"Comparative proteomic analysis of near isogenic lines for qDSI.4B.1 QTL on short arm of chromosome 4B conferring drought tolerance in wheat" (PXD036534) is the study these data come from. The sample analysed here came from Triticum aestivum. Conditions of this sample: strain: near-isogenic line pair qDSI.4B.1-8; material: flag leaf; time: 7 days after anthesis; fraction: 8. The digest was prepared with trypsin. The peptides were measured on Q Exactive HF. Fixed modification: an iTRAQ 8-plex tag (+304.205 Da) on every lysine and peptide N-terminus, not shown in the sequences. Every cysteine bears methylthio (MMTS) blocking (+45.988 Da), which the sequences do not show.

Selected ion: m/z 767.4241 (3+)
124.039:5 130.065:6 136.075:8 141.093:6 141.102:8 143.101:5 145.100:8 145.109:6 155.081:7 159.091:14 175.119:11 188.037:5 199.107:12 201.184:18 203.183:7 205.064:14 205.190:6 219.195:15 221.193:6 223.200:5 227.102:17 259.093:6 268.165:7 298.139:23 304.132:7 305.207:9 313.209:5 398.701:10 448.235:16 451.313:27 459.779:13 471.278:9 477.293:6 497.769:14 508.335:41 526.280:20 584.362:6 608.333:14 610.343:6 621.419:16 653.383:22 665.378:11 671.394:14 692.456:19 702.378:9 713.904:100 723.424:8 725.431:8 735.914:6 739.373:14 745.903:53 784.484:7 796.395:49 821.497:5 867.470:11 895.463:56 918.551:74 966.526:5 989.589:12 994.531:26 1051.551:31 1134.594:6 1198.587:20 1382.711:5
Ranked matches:
1. TAMMGVVGM[Oxidation]IAPEALGK [99%]
Modifications: oxidation on M9
Elemental formula: C86[13C]14H174N24[15N]2O28S3
Calculated monoisotopic mass: 2299.2563 Da
Precursor error: -2.5 ppm
Intensity explained: 51%
Cleavages seen: 15 of 16
Stretches of unproven order: T1-A2
Fragment matches: 451.313 [y1], 508.335 [y2], 621.419 [y3], 692.456 [y4], 821.497 [y5], 918.551 [y6], 459.779 [y6(2+)], 989.589 [y7], 477.293 [b2], 608.333 [b3], 739.373 [b4], 796.395 [b5], 895.463 [b6], 994.531 [b7], 1051.551 [b8], 1198.587 [b9], 1382.711 [b11], 1134.594 [b9-64], 867.470 [a6], 199.107 [PE-28 internal], 205.064 [GM[Oxidation] internal], 227.102 [PE internal], 298.139 [APE internal], 304.132 [VGM[Oxidation] internal]